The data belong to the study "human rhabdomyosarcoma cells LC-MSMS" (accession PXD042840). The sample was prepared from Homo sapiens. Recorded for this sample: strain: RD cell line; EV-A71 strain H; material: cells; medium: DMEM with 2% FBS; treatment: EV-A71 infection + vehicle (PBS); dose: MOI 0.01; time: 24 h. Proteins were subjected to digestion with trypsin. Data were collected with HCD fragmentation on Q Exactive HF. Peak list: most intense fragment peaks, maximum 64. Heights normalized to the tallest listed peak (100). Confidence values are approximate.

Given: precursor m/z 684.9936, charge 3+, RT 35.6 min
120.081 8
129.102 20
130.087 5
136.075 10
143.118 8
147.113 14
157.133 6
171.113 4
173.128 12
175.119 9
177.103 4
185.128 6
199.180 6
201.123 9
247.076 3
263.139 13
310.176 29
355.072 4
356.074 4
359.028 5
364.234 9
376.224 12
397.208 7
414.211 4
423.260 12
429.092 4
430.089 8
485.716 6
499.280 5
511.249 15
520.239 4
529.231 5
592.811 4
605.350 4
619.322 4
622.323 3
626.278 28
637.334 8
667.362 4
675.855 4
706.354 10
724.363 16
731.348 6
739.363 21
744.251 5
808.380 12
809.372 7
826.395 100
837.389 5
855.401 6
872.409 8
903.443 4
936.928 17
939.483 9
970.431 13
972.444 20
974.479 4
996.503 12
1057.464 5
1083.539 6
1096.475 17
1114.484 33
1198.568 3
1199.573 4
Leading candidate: IIHGSESMDSGISLDNSYK [firm, 99%]
Modifications: none; Molecular formula: C86H137N23O33S; Mass error: +5.8 ppm; Cleavages seen: 14 of 18; Organism: Homo sapiens; Residues the ladder does not order: I1-H3, G4-E6
Peak labels:
120.081 8 none
129.102 20 y1-H2O
130.087 5 y1-NH3
136.075 10 Y immonium
143.118 8 GI-CO internal
147.113 14 y1
157.133 6 none
171.113 4 GI internal
173.128 12 IS-CO internal
175.119 9 none
177.103 4 none
185.128 6 none
199.180 6 a2
201.123 9 IS internal
247.076 3 MD internal
263.139 13 none
310.176 29 y2
355.072 4 none
356.074 4 none
359.028 5 none
364.234 9 b3
376.224 12 none
397.208 7 y3
414.211 4 none
423.260 12 none
429.092 4 none
430.089 8 none
485.716 6 b9^2
499.280 5 none
511.249 15 y4
520.239 4 none
529.231 5 b10^2
592.811 4 none
605.350 4 none
619.322 4 b6-H2O
622.323 3 none
626.278 28 y5
637.334 8 b6
667.362 4 none
675.855 4 none
706.354 10 b7-H2O
724.363 16 b7
731.348 6 none
739.363 21 y6
744.251 5 none
808.380 12 y7-H2O
809.372 7 y7-NH3
826.395 100 y7
837.389 5 b8-H2O
855.401 6 b8
872.409 8 b17^2
903.443 4 none
936.928 17 none
939.483 9 y8
970.431 13 b9
972.444 20 none
974.479 4 none
996.503 12 y9
1057.464 5 b10
1083.539 6 y10
1096.475 17 b11-H2O
1114.484 33 b11
1198.568 3 y11
1199.573 4 y11 iso1